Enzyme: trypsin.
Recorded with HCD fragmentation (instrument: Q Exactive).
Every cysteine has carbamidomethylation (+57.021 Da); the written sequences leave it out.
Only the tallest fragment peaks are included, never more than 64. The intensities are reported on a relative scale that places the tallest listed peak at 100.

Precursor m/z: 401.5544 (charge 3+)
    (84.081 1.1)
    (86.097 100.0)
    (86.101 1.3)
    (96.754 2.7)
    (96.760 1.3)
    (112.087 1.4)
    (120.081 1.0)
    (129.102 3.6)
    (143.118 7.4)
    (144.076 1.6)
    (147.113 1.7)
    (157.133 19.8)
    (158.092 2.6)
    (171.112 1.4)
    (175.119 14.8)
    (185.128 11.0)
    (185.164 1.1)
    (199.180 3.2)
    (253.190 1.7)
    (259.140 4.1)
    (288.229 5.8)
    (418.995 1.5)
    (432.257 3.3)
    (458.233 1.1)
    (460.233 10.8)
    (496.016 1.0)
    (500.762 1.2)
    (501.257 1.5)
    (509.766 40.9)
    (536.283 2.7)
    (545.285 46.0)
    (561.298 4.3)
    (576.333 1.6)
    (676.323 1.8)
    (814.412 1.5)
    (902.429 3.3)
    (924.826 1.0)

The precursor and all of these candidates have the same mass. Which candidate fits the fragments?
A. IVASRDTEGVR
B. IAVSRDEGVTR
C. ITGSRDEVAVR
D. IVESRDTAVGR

IAVSRDEGVTR (B). Matching b and y ions: 5 for A, 8 for B, 2 for C and 2 for D.

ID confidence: very high
Ion assignments: immonium L/I at 86.10, y10 2+ at 545.29, y9 2+ at 509.77, a2 at 157.13, y1 at 175.12, b2 at 185.13, y8 2+ at 460.23, int(AV-CO) at 143.12, y5 at 561.30, y2-NH3 at 259.14, y8-NH3 at 902.43, y4 at 432.26, y10-H2O 2+ at 536.28, y1-NH3 at 158.09, y6 at 676.32, y9-NH3 2+ at 501.26, y7-H2O at 814.41, int(AV) at 171.11, immonium R-NH3 at 112.09, y9-H2O 2+ at 500.76, int(VSRD) at 458.23